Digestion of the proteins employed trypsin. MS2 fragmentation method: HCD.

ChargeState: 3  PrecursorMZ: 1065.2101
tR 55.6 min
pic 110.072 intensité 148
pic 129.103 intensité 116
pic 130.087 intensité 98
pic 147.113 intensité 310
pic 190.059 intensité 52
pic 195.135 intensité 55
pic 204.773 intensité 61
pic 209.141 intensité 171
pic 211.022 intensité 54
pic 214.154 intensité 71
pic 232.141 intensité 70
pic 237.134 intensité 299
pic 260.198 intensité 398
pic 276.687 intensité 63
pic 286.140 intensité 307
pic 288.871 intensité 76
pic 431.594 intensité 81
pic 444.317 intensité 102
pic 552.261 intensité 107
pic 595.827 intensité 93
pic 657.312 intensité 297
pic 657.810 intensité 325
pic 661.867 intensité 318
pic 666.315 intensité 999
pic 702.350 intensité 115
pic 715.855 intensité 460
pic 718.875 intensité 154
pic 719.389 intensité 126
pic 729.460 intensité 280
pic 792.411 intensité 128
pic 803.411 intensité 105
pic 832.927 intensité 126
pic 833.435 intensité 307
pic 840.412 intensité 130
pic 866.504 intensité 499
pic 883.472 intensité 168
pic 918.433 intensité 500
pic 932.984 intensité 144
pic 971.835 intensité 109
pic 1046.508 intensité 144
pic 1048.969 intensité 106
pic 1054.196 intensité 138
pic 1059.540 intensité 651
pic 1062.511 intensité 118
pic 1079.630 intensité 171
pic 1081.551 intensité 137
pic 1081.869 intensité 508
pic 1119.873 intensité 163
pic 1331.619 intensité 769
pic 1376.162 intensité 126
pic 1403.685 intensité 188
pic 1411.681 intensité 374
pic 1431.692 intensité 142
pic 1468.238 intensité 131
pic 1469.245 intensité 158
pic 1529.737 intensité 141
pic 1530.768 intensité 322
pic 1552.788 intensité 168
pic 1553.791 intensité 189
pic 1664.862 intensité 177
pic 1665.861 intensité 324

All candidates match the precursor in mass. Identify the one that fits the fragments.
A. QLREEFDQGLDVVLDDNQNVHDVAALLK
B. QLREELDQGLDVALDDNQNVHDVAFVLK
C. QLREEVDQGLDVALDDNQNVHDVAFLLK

It's A: QLREEFDQGLDVVLDDNQNVHDVAALLK. Matched b and y ions per candidate: 17 for A, 2 for B and 2 for C.

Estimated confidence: secure
Ion assignments: 147.11 (y1 +K); 260.20 (y2 +L); 444.32 (y4 +AL); 729.46 (y7 +DVA); 866.50 (y8 +H); 1079.63 (y10 +NV); 718.88 (y13²⁺ +DNQ); 1664.86 (y15 +LD); 832.93 (y15²⁺); 803.41 (b6); 918.43 (b7 +D); 1046.51 (b8 +Q); 552.26 (b9²⁺ +G); 1331.62 (b11 +LD); 666.32 (b11²⁺); 715.86 (b12²⁺ +V); 1529.74 (b13 +V); 129.10 (y1-H2O); 130.09 (y1-NH3); 595.83 (y11-NH3²⁺); 1468.24 (y26-NH3²⁺); 657.31 (b11-H2O²⁺); 657.81 (b11-NH3²⁺); 214.15 (a2); 1059.54 (p-NH3³⁺); 209.14 (VH-CO internal); 237.13 (VH internal); 286.14 (GLD internal); 110.07 (imm H); 1665.86 (y15 iso1)